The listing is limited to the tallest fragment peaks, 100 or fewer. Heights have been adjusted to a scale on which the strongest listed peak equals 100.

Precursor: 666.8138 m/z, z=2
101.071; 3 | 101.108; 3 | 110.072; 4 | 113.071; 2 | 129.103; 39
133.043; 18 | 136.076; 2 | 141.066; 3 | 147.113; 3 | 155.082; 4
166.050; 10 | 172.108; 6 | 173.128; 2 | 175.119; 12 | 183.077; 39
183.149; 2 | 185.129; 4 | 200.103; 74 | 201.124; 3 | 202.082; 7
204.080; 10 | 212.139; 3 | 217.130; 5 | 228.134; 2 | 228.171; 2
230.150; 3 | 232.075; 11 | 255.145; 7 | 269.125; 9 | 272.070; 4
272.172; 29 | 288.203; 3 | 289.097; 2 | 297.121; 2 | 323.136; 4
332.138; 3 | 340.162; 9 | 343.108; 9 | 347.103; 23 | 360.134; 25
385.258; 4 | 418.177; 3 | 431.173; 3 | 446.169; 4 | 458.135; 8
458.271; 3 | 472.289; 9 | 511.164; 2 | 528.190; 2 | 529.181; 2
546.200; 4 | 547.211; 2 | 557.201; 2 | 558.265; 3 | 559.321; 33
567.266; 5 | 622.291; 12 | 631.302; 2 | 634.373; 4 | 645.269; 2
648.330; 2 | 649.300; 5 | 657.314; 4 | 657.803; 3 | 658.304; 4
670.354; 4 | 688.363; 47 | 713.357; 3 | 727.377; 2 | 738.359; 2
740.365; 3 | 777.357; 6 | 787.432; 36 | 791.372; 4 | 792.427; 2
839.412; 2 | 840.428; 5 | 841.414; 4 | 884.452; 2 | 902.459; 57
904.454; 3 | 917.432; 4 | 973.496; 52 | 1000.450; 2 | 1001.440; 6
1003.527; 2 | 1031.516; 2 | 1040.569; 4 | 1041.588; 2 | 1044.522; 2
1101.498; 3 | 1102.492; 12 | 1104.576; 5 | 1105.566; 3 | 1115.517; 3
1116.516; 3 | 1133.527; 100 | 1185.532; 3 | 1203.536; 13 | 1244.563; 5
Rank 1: AQC(cam)ADVESSLPR - near certain
Monoisotopic mass: 1331.6140 Da
Share of listed intensity explained: 72%
Cleavages seen: 11 of 11
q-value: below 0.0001
From protein: Chorismate synthase (aroC, Q7N299)
Position in protein: 349-360
Taxon: Photorhabdus laumondii
Neutral mass: 1331.613 Da
Fragment annotation: 175.119 = y1; 272.172 = y2; 385.258 = y3; 472.289 = y4; 559.321 = y5; 688.363 = y6; 787.432 = y7; 902.459 = y8; 973.496 = y9; 1133.527 = y10; 567.266 = y10 2+; 631.302 = y11 2+; 200.103 = b2; 360.134 = b3; 431.173 = b4; 546.200 = b5; 645.269 = b6; 255.145 = y2-NH3; 670.354 = y6-H2O; 884.452 = y8-H2O; 1115.517 = y10-H2O; 558.265 = y10-H2O 2+; 1244.563 = y11-NH3; 622.291 = y11-H2O 2+; 183.077 = b2-NH3; 343.108 = b3-NH3; 528.190 = b5-H2O; 172.108 = a2; 332.138 = a3; 657.803 = prec-H2O 2+; 658.304 = prec-NH3 2+; 173.128 = int(SL-CO); 201.124 = int(SL); 204.080 = int(C(cam)A-CO); 232.075 = int(C(cam)A); 289.097 = int(QC(cam)); 347.103 = int(C(cam)AD); 446.169 = int(C(cam)ADV); 101.071 = imm Q; 133.043 = imm C(cam); 547.211 = b5 M+1; 1116.516 = y10-H2O M+1

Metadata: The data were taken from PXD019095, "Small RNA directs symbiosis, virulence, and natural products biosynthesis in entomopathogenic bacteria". Source species: Photorhabdus laumondii. For digestion, trypsin was used. The peptides were measured on Q Exactive.